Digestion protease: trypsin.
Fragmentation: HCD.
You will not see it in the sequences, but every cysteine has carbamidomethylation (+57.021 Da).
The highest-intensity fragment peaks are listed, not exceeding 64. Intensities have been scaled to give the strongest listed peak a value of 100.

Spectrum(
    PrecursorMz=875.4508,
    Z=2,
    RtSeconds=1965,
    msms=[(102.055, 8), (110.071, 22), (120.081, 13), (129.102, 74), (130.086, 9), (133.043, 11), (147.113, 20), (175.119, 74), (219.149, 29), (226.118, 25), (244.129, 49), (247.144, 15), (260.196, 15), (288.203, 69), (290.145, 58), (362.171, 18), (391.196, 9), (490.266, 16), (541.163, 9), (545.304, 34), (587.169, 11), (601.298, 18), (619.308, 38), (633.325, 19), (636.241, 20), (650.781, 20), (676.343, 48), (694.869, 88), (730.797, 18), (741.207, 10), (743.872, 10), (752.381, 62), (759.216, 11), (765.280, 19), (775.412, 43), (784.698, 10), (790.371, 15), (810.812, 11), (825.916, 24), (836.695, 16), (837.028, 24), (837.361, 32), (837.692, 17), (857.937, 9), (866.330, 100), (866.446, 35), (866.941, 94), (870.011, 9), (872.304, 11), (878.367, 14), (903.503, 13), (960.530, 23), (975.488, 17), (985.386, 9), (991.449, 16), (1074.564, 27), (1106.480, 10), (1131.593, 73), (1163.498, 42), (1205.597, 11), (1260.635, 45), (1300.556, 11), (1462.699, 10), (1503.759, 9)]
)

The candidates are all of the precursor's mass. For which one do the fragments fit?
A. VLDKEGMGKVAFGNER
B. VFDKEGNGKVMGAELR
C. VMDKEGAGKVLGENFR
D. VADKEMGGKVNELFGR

VFDKEGNGKVMGAELR, option B.

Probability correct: 0.99
Peaks accounted for: 866.94 -> precursor-NH3^2; 694.87 -> y13^2; 175.12 -> y1; 1131.59 -> y11; 288.20 -> y2; 752.38 -> y14^2; 244.13 -> int DK; 1260.64 -> y12; 775.41 -> y7; 619.31 -> b5; 866.45 -> precursor-H2O^2; 545.30 -> y5; 219.15 -> a2; 1074.56 -> b10; 825.92 -> y15^2; 960.53 -> y9; 362.17 -> b3; 601.30 -> b5-H2O; 975.49 -> b9; 490.27 -> b4; 790.37 -> b7; 247.14 -> b2; 120.08 -> imm(F); 903.50 -> y8; 1205.60 -> b11; 1462.70 -> b14; 743.87 -> y14-NH3^2; 391.20 -> int FDK; 1503.76 -> y14; 102.06 -> imm(E)